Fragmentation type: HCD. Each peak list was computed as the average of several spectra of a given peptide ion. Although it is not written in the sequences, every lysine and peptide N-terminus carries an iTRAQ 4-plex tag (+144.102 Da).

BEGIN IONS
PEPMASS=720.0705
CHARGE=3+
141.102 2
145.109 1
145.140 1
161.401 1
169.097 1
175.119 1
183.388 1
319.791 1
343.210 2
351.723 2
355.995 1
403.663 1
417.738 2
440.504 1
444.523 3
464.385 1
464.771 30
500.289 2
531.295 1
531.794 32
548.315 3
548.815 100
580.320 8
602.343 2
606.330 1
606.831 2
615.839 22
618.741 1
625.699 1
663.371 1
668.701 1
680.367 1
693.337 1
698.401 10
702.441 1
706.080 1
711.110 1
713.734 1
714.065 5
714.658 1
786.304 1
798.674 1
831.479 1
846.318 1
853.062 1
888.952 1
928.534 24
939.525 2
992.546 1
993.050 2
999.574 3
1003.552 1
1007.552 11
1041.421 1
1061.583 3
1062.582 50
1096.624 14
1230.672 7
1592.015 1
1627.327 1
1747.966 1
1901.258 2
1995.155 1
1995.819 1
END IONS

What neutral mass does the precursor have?
2157.190 Da, where the mass equals 3 times (m/z − 1.00728).

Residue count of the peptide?
It contains 17 residues.

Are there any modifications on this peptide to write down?
The answer is no.

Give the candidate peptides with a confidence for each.
HLRPGEIDPAPESKPAR
Conf.: 99%

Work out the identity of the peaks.
y9++ at 548.815 | b8 at 1062.582 | b8++ at 531.794 | y7++ at 464.771 | y7 at 928.534 | b10++ at 615.839 | y9 at 1096.624 | b9++ at 580.320 | b10 at 1230.672 | p-H2O+++ at 714.065 | y8 at 999.574 | y5++ at 351.723 | y8++ at 500.289 | b6++ at 417.738 | y3 at 343.210 | b10-H2O++ at 606.831 | b16++ iso1 at 993.050 | int. PA-CO at 141.102 | y1 at 175.119 | int. PA at 169.097 | y6 at 831.479 | cleaved tag at 145.109 | y10++ at 606.330 | y5 at 702.441 | b16++ at 992.546